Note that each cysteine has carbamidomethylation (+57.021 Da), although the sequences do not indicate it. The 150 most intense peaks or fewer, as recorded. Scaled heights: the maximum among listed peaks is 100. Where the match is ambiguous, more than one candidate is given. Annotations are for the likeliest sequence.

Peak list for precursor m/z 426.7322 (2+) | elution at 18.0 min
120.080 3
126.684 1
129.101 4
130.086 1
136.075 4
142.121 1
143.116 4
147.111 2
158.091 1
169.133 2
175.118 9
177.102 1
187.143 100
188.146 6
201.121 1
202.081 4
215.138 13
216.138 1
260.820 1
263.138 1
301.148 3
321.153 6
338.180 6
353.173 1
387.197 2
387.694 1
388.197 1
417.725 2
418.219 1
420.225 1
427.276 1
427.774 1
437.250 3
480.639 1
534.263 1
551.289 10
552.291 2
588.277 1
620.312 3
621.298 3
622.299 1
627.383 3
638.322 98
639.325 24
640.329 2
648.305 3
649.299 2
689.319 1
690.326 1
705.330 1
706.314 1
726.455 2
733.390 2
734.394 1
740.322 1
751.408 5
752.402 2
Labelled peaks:
187.143 → a2+
638.322 → y5+
639.325 → y5+ isotope
215.138 → b2+
551.289 → y4+
175.118 → y1+
338.180 → y2+
188.146 → a2+ isotope
321.153 → y2-NH3+
751.408 → y6+
136.075 → Y immonium
202.081 → internal-SN
437.250 → y3+
301.148 → internal-SNV
621.298 → y5-NH3+
620.312 → y5-H2O+
640.329 → y5+ 2nd isotope
552.291 → y4+ isotope
417.725 → precursor-H2O++
733.390 → y6-H2O+
418.219 → precursor-NH3++
201.121 → internal-LS
534.263 → y4-NH3+
158.091 → y1-NH3+
263.138 → internal-VY
420.225 → y3-NH3+
622.299 → y5-NH3+ isotope
734.394 → y6-H2O+ isotope
Match: TLSNVYR
Est. probability: 99%
Other candidates: none
PTMs: none
Calculated monoisotopic mass: 851.4501 Da
Precursor error: -0.3 ppm
Explained intensity: 88%
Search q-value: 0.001
From protein: Putative deoxyribose-phosphate aldolase (F09E5.3, Q19264)
Protein positions: 200-206
Organism: Caenorhabditis elegans
Precursor neutral mass: 851.450 Da

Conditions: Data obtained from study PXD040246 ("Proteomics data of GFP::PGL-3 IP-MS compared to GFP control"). organism=Caenorhabditis elegans. Conditions of this sample: material: embryos; treatment: heat stress (26 °C); extract: GFP-Trap immunoprecipitation. The digesting enzyme was trypsin. Instrument: Orbitrap Exploris 480, HCD.